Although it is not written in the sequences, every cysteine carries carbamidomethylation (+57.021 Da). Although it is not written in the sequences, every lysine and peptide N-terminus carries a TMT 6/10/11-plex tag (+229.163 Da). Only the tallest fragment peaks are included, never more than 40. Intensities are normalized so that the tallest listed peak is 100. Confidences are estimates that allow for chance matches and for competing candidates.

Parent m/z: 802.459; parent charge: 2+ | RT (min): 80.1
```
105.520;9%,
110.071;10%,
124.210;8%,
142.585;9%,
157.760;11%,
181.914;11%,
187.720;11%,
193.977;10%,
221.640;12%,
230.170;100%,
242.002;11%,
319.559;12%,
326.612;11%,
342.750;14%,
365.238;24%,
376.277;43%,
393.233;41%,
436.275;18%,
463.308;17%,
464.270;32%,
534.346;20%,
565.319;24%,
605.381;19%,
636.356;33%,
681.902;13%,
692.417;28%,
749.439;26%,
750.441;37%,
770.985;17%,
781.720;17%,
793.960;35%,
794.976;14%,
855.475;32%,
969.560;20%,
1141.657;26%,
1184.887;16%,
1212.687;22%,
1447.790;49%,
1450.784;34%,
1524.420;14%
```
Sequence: YATALYSAASK
Confidence in the match: 99%
Modifications: only the fixed ones
Chemical formula: C68[13C]8H120N14[15N]2O21
Monoisotopic mass: 1602.9023 Da
Matched intensity: 51%
Protein: ATP synthase peripheral stalk subunit OSCP, mitochondrial (ATP5PO, A0ABI7YNG7)
Species: Felis catus
Observed mass: 1602.903 Da
Labelled peaks: 230.17: cleaved tag | 365.24: a1 | 376.28: y1 | 393.23: b1 | 436.28: a2 | 463.31: y2 | 464.27: b2 | 534.35: y3 | 565.32: b3 | 605.38: y4 | 636.36: b4 | 692.42: y5 | 749.44: b5 | 855.48: y6

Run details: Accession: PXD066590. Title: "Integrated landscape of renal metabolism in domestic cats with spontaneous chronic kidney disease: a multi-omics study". The sample was obtained from Felis catus. Sample details: material: kidney medulla. Proteins were proteolysed with trypsin. MS instrument: Orbitrap Fusion Lumos.